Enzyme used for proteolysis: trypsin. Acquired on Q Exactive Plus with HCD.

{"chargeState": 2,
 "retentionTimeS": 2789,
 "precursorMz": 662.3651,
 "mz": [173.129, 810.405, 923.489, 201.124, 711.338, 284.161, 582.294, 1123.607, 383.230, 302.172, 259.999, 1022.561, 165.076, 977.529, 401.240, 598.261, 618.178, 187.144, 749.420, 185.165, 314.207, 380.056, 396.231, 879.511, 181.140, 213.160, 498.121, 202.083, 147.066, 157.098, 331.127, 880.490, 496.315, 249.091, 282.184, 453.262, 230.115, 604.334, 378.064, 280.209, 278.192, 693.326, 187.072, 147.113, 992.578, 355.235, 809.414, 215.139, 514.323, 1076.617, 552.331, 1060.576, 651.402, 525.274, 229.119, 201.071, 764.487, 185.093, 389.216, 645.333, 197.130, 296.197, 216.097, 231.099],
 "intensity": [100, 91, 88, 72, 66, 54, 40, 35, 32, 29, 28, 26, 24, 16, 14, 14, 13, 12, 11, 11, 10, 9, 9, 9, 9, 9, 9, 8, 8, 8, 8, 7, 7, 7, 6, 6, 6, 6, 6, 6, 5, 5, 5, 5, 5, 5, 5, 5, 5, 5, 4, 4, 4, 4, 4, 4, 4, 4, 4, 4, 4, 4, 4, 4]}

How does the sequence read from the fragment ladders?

The 2+ precursor ion, m/z 662.3651, has neutral mass 1322.716 Da.

The y series is read from the C-terminus and starts from water plus a proton (19.018):
y1 181.140: +162.122 = R(+6.02)
y2 282.184: +101.044 = T
y3 396.231: +114.047 = N
y4 525.274: +129.043 = E
y5 582.294: +57.020 = G
y6 711.338: +129.044 = E
y7 810.405: +99.067 = V
y8 923.489: +113.084 = L/I
y9 1022.561: +99.072 = V
y10 1123.607: +101.046 = T
Taking the last y ion from MH+ leaves 200.12 = possibly L/I + S, or T + V (order not shown)

The b series is read from the N-terminus and starts from a proton (1.007):
b2 201.124: +200.117 = possibly L/I + S, or T + V (order not shown)
b3 302.172: +101.048 = T
b4 401.240: +99.068 = V
b5 514.323: +113.083 = L/I

Combined: [200.117 Da]TVLVEGENTR[+6.0201]. These steps give only the mass of each gap. Any L could be I.

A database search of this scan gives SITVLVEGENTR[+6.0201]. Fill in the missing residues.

200.117 = SI (calculated 200.116)
Total: 1322.714 Da calculated, 1322.716 Da from the precursor.

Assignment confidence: 99%
Fragment ions: 173.129: a2, 181.140: y1, 185.165: int VL-CO, 187.072: int EG, 187.144: int IT-CO, 197.130: int IT-H2O, 201.124: b2, 213.160: int VL, 215.139: int IT, 216.097: int NT, 229.119: int VE, 282.184: y2, 284.161: b3-H2O, 296.197: int ITV-H2O, 302.172: b3, 314.207: int ITV, 383.230: b4-H2O, 396.231: y3, 401.240: b4, 496.315: b5-H2O, 514.323: b5, 525.274: y4, 582.294: y5, 693.326: y6-H2O, 711.338: y6, 810.405: y7, 923.489: y8, 1022.561: y9, 1123.607: y10